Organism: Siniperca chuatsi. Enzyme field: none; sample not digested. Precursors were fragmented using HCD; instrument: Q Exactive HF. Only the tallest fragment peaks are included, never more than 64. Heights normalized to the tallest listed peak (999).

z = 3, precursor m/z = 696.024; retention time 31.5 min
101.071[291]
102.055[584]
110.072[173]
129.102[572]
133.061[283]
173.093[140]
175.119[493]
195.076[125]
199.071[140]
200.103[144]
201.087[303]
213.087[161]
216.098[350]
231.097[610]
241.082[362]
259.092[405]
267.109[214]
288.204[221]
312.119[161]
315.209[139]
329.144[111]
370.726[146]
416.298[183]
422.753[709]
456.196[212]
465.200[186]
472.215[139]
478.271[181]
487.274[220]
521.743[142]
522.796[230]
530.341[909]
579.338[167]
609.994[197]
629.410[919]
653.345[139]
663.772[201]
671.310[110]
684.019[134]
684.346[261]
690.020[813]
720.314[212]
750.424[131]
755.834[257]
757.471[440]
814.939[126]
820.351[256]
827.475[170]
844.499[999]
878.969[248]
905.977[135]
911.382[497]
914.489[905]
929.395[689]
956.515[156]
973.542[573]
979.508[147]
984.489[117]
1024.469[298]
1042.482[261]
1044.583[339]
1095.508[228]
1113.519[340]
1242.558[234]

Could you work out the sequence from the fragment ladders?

In neutral form, the 3+ precursor at m/z 696.024 has a mass of 2085.050 Da.

y series read C-terminus first; origin at water plus a proton (19.018):
y1 175.119: +156.101 = R
y2 288.204: +113.085 = L/I
y3 416.298: +128.094 = K
y4 530.341: +114.043 = N
y5 629.410: +99.069 = V
y6 757.471: +128.061 = Q
y7 844.499: +87.028 = S
y8 973.542: +129.043 = E
y9 1044.583: +71.041 = A
Last y -> MH+ (whole peptide): 1041.47 = an unassigned stretch

Reading from the N-terminal end, the b series starts at a proton (1.007):
b2 259.092: +258.085 = perhaps E + E
b(n) 929.395: +670.303 = an unassigned stretch
b(n) 1042.482: +113.087 = L/I
b(n) 1113.519: +71.037 = A
b(n) 1242.558: +129.039 = E

What the steps support is <258.085><670.303>LAESQVNKLR; they leave the rest open. L is written for L/I.

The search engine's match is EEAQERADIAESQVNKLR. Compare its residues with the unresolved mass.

258.085 Da is EE, whose residues add up to 258.085.
670.303 Da is AQERAD, whose residues add up to 670.303.
The peptide's calculated mass is 2085.045 Da.

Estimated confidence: near certain, 99%
Peak identities: 844.499: y7, 629.410: y5, 530.341: y4, 914.489: y16^2+, 690.020: parent-H2O^3+, 422.753: y7^2+, 929.395: b8, 231.097: a2, 102.055: a1, 973.542: y8, 911.382: b8-H2O, 175.119: y1, 757.471: y6, 259.092: b2, 241.082: b2-H2O, 216.098: int(SQ), 1113.519: b10, 1044.583: y9, 201.087: int(EA), 1024.469: b9-H2O, 101.071: immonium Q, 1042.482: b9, 878.969: y15^2+, 1242.558: b11, 522.796: y9^2+, 1095.508: b10-H2O, 288.204: y2, 487.274: y8^2+, 456.196: b8-H2O^2+, 609.994: y16^3+, 465.200: b8^2+, 416.298: y3, 478.271: y8-H2O^2+, 827.475: y7-NH3, 579.338: y10^2+, 312.119: b3-H2O, 956.515: y8-NH3, 370.726: y6-NH3^2+, 200.103: int(AQ), 521.743: b9^2+, 173.093: int(EA-CO), 315.209: y5^2+, 472.215: int(ERAD), 905.977: y16-NH3^2+, 750.424: y13^2+, 814.939: y14^2+, 329.144: int(EAQ)